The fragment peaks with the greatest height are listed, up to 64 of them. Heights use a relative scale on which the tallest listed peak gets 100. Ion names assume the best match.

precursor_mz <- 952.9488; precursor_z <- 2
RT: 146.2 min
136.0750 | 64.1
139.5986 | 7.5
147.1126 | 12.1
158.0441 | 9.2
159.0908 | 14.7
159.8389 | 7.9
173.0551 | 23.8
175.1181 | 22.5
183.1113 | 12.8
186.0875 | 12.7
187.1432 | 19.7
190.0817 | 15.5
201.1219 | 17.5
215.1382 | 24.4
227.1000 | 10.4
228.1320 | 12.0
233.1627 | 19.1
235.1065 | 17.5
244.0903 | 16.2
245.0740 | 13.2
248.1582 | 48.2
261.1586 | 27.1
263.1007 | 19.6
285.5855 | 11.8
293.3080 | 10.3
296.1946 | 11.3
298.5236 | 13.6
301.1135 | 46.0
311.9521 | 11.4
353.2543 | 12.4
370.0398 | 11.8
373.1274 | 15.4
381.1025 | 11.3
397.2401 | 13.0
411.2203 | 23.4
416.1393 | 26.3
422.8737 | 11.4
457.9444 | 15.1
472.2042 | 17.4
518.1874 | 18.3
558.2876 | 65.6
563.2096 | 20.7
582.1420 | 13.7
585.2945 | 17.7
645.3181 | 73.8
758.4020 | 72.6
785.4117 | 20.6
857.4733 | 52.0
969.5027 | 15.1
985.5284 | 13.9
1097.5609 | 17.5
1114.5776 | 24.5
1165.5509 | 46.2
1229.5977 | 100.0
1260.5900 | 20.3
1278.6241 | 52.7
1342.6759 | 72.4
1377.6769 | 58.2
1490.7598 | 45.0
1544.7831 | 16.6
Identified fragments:
147.1126	y1 +K
248.1582	y2 +T
411.2203	y3 +Y
558.2876	y4 +F
645.3181	y5 +S
758.4020	y6 +L
857.4733	y7 +V
985.5284	y8 +Q
1114.5776	y9 +E
1229.5977	y10 +D
1342.6759	y11 +L
173.0551	b2 +DG
301.1135	b3 +Q
416.1393	b4 +D
563.2096	b5 +F
1260.5900	b11
1097.5609	y9-NH3
183.1113	internal LS-H2O
186.0875	internal GQ
201.1219	internal LS
228.1320	internal QV
233.1627	internal FL-CO
235.1065	internal SF
244.0903	internal QD
245.0740	internal DE
261.1586	internal FL
263.1007	internal DF
472.2042	internal DEQV
136.0750	imm. Y
Ranking:
#1 DGQDFLDEQVLSFYTK	secure, 99%
Chemical formula: C86H125N19O30
Calculated mass: 1903.8840 Da
Error: -0.5 ppm
Explained intensity: 62%
Bonds covered: 14 of 15
Residues the ladder does not order: D1-G2

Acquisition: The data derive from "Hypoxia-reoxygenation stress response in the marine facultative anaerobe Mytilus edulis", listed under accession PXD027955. Derived from Mytilus edulis. Sample details: material: digestive gland mitochondria; extract: phosphoprotein enrichment; treatment: normoxic control. The proteins underwent trypsin digestion. Measurements were performed with Q Exactive as the instrument.